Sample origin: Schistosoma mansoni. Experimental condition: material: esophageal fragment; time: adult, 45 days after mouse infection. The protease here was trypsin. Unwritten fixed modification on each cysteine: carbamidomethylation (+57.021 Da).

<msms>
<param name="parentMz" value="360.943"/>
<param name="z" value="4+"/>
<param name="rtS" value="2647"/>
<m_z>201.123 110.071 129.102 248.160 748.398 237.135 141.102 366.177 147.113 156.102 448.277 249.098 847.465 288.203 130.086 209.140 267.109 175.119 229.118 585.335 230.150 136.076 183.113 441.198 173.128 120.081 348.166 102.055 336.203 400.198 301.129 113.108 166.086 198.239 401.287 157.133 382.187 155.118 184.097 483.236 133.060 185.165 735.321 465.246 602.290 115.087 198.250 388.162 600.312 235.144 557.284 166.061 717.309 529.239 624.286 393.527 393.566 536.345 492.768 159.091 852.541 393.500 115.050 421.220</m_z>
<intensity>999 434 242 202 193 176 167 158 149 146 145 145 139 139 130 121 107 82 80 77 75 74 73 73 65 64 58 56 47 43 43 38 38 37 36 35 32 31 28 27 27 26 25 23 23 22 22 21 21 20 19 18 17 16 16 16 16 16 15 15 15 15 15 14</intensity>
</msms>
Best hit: DIVEHVYHSITK
Match confidence: very strong
Competing matches: -
Intensity explained: 72%
From protein: Acyl carrier protein (G4VSN6)
Location: 124-135
Taxon: Schistosoma mansoni
Stretches of unproven order: D1-I2, S9-I10
Peaks accounted for: 147.113 (y1+) | 248.160 (y2+) | 448.277 (y4+) | 585.335 (y5+) | 748.398 (y6+) | 847.465 (y7+) | 492.768 (y8++) | 557.284 (y9++) | 229.118 (b2+) | 129.102 (y1-H2O+) | 130.086 (y1-NH3+) | 230.150 (y2-H2O+) | 201.123 (a2+) | 209.140 (internal HV-CO) | 237.135 (internal HV) | 249.098 (internal EH-H2O) | 267.109 (internal EH) | 301.129 (internal YH) | 348.166 (internal VEH-H2O) | 366.177 (internal VEH) | 388.162 (internal YHS) | 400.198 (internal HVY) | 465.246 (internal VEHV) | 529.239 (internal EHVY) | 102.055 (E immonium) | 110.071 (H immonium) | 136.076 (Y immonium)